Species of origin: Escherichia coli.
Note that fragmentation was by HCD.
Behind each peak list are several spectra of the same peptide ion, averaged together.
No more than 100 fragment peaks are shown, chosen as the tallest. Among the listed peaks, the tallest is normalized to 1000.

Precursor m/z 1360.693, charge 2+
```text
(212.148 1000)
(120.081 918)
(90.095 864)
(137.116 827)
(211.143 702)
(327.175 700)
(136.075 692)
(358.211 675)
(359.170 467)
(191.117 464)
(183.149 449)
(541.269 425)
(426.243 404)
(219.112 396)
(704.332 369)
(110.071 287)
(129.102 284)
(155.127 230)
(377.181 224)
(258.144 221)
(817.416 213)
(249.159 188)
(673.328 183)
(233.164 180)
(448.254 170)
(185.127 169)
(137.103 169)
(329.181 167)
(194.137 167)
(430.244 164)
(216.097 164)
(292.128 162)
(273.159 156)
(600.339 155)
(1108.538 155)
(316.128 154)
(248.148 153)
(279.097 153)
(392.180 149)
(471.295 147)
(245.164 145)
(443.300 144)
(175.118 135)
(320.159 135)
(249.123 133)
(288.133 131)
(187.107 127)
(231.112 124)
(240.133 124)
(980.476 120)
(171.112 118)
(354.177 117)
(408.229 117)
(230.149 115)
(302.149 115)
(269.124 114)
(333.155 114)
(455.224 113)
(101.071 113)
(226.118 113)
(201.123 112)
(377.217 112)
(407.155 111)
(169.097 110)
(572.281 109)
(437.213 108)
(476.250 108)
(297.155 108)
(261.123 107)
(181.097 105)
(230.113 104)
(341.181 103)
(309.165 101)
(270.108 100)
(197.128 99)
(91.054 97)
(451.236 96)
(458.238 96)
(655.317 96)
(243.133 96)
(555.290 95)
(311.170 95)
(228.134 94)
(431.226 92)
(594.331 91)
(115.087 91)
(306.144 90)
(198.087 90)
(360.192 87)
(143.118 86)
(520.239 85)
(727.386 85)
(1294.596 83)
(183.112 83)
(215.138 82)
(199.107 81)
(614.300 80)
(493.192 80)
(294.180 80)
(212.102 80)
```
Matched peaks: 155.127 [y1], 212.148 [y2], 327.175 [y3], 426.243 [y4], 541.269 [y5], 704.332 [y6], 817.416 [y7], 980.476 [y8], 1108.538 [y10], 1294.596 [y12], 219.112 [b2], 320.159 [b3], 377.181 [b4], 476.250 [b5], 137.116 [y1-H2O], 194.137 [y2-H2O], 309.165 [y3-H2O], 408.229 [y4-H2O], 302.149 [b3-H2O], 359.170 [b4-H2O], 458.238 [b5-H2O], 572.281 [b7-H2O], 673.328 [b8-H2O], 191.117 [a2], 448.254 [a5], 198.087 [internal GGT-H2O], 216.097 [internal GGT], 240.133 [internal TGV-H2O], 258.144 [internal TGV], 288.133 [internal FTG-H2O], 292.128 [internal GAY], 306.144 [internal FTG], 358.211 [internal PLF], 392.180 [internal LYD], 407.155 [internal DGAY], 471.295 [internal PLFI], 493.192 [internal YDVD], 600.339 [internal PLFIE], 120.081 [immonium F], 136.075 [immonium Y]
First choice: AFTGVGGTPLFIEK[Label:13C(6)15N(2)]ADGAYLYDVDGK[Label:13C(6)15N(2)]
Chance of being right: 0.99
Mods: a heavy SILAC label on K14 and a heavy SILAC label on K26
Calculated monoisotopic mass: 2719.3716 Da
Bond coverage: 14 of 25
Protein match: Glutamate-1-semialdehyde 2,1-aminomutase (hemL, P23893)
Position in protein: 25-50